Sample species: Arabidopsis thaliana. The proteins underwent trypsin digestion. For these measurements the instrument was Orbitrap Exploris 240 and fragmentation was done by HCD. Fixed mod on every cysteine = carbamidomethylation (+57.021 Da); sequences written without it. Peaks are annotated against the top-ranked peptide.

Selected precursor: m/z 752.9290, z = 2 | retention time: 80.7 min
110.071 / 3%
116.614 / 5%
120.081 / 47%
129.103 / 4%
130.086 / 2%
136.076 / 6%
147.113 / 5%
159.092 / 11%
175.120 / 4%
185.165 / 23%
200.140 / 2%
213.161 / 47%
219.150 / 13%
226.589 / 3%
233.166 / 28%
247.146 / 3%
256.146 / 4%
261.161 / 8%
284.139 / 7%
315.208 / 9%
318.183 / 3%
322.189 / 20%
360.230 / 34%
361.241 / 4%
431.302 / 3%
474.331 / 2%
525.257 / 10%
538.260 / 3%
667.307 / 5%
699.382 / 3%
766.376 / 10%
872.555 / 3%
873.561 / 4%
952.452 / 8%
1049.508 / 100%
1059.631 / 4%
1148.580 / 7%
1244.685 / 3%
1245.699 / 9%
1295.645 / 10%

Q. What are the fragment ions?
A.
120.081: imm F
129.103: y1-H2O+
130.086: y1-NH3+
147.113: y1+
159.092: imm W
233.166: a2+
261.161: b2+
318.183: b3+
474.331: y4+
872.555: y8+
1244.685: y11+

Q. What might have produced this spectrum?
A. FIGEWGDIIITLK (near certain)